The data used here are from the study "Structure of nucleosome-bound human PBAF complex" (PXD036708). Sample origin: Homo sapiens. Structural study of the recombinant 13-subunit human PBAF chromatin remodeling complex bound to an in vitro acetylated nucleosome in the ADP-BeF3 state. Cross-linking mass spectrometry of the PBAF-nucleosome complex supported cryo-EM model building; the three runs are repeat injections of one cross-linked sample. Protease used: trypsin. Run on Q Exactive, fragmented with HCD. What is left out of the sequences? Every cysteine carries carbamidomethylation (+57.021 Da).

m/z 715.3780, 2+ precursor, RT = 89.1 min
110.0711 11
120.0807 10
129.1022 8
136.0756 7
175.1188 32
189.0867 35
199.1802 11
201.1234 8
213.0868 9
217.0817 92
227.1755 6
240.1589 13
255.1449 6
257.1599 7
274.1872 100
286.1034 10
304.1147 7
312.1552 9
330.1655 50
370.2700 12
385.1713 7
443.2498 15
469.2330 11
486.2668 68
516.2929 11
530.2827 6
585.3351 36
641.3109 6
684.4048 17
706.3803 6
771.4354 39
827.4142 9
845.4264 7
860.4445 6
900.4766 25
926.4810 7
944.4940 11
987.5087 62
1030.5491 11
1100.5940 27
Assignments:
  175.12 y1
  189.09 a2
  199.18 int(IL-28)
  201.12 int(LS)
  213.09 int(PD)
  217.08 b2
  227.18 int(IL)
  257.16 y2-17
  274.19 y2
  286.10 int(SES-18)
  304.11 int(SES)
  312.16 b3-18
  330.17 b3
  443.25 b4
  486.27 y4
  530.28 b5
  585.34 y5
  641.31 b6-18
  684.40 y6
  706.38 prec-18^2+
  771.44 y7
  827.41 b8-18
  845.43 b8
  900.48 y8
  926.48 b9-18
  944.49 b9
  987.51 y9
  1100.59 y10
Possible sequences:
1. SEILSESVVPDVR (0.99)
Precursor error: -3.2 ppm
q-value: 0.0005
Species: Homo sapiens
Observed mass: 1428.741 Da
Termini: one end was not made by the enzyme